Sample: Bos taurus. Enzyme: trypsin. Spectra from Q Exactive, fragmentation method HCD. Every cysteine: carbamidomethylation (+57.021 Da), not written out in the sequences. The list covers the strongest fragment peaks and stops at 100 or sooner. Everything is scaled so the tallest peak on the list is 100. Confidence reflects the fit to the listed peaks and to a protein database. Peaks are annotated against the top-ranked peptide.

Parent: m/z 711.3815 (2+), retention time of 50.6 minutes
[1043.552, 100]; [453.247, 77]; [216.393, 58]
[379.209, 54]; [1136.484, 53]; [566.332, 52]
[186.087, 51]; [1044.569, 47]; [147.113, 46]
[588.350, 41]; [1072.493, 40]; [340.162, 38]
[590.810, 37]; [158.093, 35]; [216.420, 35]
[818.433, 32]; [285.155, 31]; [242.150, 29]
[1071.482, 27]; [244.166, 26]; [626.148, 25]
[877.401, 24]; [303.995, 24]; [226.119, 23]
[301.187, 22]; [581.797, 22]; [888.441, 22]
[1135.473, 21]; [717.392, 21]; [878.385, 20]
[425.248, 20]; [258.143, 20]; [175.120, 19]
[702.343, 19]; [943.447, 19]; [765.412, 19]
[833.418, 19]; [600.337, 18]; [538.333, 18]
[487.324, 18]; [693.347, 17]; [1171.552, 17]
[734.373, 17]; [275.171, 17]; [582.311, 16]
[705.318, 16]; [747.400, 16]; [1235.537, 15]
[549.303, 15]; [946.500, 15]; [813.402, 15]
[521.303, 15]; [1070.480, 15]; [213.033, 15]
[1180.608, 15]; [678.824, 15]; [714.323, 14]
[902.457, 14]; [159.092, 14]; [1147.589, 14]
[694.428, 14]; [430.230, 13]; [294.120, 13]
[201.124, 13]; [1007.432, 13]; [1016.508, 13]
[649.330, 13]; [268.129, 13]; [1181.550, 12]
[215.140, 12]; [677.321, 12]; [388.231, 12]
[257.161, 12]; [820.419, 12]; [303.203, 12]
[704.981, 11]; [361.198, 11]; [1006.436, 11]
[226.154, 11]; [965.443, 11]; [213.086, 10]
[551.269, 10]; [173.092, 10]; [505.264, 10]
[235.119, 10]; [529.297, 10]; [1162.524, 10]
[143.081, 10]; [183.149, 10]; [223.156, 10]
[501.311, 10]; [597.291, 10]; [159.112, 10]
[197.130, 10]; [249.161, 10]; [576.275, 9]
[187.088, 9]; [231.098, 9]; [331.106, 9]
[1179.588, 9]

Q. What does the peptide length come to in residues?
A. Number of residues: 12.

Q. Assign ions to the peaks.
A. 147.113 = y1+ +K | 275.171 = y2+ +Q | 576.275 = y4+ +WD | 677.321 = y5+ +T | 833.418 = y7+ +GV | 946.500 = y8+ +L | 1043.552 = y9+ +P | 1180.608 = y10+ +H | 590.810 = y10++ | 242.150 = b2+ +LQ | 379.209 = b3+ +H | 1147.589 = b10+ | 257.161 = y2-H2O+ | 258.143 = y2-NH3+ | 581.797 = y10-H2O++ | 361.198 = b3-H2O+ | 159.092 = W immonium

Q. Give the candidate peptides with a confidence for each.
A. LQHPLGVTWDQK (secure, 99%)

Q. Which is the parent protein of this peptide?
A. NHL repeat-containing protein 2 (NHLRC2, A4IF69), residues 474 to 485.

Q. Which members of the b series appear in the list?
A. b2, b3 and b10.

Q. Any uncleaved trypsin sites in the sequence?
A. Missed sites: 0.